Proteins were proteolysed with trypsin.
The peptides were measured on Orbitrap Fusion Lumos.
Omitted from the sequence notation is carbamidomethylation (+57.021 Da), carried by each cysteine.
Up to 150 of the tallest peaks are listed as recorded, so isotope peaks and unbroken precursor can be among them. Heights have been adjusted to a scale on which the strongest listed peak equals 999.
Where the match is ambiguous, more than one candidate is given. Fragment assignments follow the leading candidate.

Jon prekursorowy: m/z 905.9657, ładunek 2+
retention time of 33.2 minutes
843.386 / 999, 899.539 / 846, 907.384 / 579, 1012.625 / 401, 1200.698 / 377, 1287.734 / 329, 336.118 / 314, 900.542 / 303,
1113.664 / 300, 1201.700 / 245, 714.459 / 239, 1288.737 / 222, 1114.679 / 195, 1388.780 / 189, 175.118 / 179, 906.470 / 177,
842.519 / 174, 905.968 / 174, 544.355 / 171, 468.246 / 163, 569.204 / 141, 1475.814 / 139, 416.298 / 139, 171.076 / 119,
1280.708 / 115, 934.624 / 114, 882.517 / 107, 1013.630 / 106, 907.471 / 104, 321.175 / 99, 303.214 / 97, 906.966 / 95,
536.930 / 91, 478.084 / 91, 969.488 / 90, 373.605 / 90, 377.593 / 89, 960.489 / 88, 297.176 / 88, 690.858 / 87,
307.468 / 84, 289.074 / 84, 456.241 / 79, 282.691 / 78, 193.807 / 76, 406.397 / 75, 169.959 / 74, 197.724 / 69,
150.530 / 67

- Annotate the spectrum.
  175.118  y1 +R
303.214  y2 +K
416.298  y3 +I
544.355  y5 +GA
714.459  y7 +GI
842.519  y8 +Q
899.539  y9 +G
1012.625  y10 +L
1113.664  y11 +T
1200.698  y12 +S
1287.734  y13 +S
1388.780  y14 +T
1475.814  y15 +S
336.118  b3 +DGY
882.517  y9-17
905.968  precursor^2
900.542  y9 M+1
906.470  precursor^2 M+1
906.966  precursor^2 M+2
907.471  precursor^2 M+3
1013.630  y10 M+1
1201.700  y12 M+1
1288.737  y13 M+1

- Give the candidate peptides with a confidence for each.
  DGYSTSSTLGQGIGAIKR [99%]